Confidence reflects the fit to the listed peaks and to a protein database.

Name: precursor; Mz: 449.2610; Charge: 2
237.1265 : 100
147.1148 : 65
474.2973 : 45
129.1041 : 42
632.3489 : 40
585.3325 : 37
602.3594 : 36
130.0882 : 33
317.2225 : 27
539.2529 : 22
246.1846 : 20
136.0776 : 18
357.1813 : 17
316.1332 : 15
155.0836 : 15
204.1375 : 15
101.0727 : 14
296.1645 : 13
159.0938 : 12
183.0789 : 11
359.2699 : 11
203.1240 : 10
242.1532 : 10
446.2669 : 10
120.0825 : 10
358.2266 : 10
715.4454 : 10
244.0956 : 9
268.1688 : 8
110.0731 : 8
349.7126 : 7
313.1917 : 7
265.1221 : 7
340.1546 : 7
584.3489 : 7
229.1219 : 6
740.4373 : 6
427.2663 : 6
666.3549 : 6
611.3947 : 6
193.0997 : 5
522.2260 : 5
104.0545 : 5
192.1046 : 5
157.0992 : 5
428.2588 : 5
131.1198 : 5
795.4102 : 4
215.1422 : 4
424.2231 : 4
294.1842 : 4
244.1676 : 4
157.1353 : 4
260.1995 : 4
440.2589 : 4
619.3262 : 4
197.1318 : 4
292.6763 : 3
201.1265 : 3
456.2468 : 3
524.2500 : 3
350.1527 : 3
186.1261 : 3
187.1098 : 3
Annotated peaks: 147.1148 (y1 +K), 246.1846 (y2 +V), 359.2699 (y3 +L), 244.1676 (y4++ +Q), 539.2529 (b5), 129.1041 (y1-H2O), 130.0882 (y1-NH3), 522.2260 (b5-NH3), 197.1318 (a2), 440.2589 (precursor-H2O++), 101.0727 (immonium Q)
Best match: [Gln->pyro-Glu]-QLEGQLVK
Probability: 95%
Mods: cyclisation to pyroglutamate on the N-terminus
Precursor mass error: +11.9 ppm
Bonds covered: 4 of 7
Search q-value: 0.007
Species: Brochothrix thermosphacta
Measured neutral mass: 896.507 Da

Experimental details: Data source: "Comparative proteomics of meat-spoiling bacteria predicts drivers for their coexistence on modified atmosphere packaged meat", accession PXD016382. Recorded for this sample: material: bacterial cells; medium: meat simulation medium; time: exponential growth phase. Digestion protease: trypsin. Tandem mass spectra were obtained on Q Exactive HF-X by means of HCD fragmentation.